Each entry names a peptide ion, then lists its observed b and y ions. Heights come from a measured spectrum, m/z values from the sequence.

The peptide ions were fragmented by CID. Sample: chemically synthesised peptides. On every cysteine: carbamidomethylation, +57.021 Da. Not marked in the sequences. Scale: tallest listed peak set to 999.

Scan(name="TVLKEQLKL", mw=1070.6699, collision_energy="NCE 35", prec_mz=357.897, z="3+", ions=[(436.284, 999, "y7(2+)"), (201.123, 89, "b2"), (485.818, 42, "y8(2+)"), (379.742, 13, "y6(2+)"), (630.382, 8, "y5"), (470.795, 3, "b8(2+)"), (373.281, 2, "y3"), (260.197, 2, "y2"), (314.207, 2, "b3"), (132.102, 1, "y1"), (758.477, 1, "y6"), (501.340, 1, "y4"), (286.176, 1, "b5(2+)"), (350.205, 1, "b6(2+)"), (442.302, 1, "b4"), (571.345, 1, "b5"), (251.173, 1, "y4(2+)"), (221.655, 1, "b4(2+)"), (699.404, 1, "b6"), (812.488, 1, "b7"), (406.747, 1, "b7(2+)")])

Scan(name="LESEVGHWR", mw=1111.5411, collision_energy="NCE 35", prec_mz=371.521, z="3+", ions=[(435.714, 999, "y7(2+)"), (500.236, 239, "y8(2+)"), (243.134, 163, "b2"), (327.677, 62, "y5(2+)"), (555.279, 15, "y4"), (361.198, 13, "y2"), (654.347, 10, "y5"), (249.632, 9, "y3(2+)"), (392.198, 7, "y6(2+)"), (278.143, 7, "y4(2+)"), (330.166, 5, "b3"), (498.257, 5, "y3"), (175.119, 4, "y1"), (459.209, 4, "b4"), (558.277, 1, "b5"), (615.298, 1, "b6"), (783.390, 1, "y6"), (181.103, 1, "y2(2+)"), (469.722, 1, "b8(2+)")])

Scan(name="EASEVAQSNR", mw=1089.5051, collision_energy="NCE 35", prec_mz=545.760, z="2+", ions=[(575.290, 999, "y5"), (376.194, 588, "y3"), (504.252, 489, "y4"), (674.358, 348, "y6"), (516.230, 206, "b5"), (445.720, 130, "y8(2+)"), (289.162, 122, "y2"), (715.326, 86, "b7"), (890.433, 78, "y8"), (803.401, 78, "y7"), (417.162, 73, "b4"), (587.267, 72, "b6"), (481.239, 40, "y9(2+)"), (175.119, 39, "y1"), (802.358, 36, "b8"), (916.401, 35, "b9"), (201.087, 31, "b2"), (402.204, 20, "y7(2+)"), (288.119, 15, "b3"), (288.148, 15, "y5(2+)"), (961.470, 2, "y9"), (337.683, 2, "y6(2+)")])